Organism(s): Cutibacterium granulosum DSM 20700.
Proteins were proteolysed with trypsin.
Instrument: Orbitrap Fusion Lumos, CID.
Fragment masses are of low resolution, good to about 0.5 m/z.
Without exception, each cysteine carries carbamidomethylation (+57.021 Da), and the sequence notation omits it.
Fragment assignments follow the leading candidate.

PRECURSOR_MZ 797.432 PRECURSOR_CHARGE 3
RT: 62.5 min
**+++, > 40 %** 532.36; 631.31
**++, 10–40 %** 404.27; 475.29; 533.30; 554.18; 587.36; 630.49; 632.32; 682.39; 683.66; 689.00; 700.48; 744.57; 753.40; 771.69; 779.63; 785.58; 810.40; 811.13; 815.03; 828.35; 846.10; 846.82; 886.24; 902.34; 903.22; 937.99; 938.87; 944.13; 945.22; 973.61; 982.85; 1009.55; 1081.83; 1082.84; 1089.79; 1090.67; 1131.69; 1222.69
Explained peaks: 404.27 = y7 2+, 587.36 = b6, 682.39 = b7-H2O, 689.00 = y13 2+, 700.48 = b7, 753.40 = b8-H2O or y14 2+, 810.40 = y15 2+, 846.10 = y16 2+, 902.34 = y17 2+, 937.99 = y18 2+, 973.61 = y19 2+, 1089.79 = y21 2+
What it could be:
  VITMAALADQGIVNADTHVVVPR 90%
Chemical formula: C104H176N30O32S | Calculated mass: 2389.2788 Da | Cleavages seen: 8 of 22 | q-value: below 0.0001 | Order not shown by the fragments: V1-I2, T3-M4, D9-Q10, G11-D16, T17-R23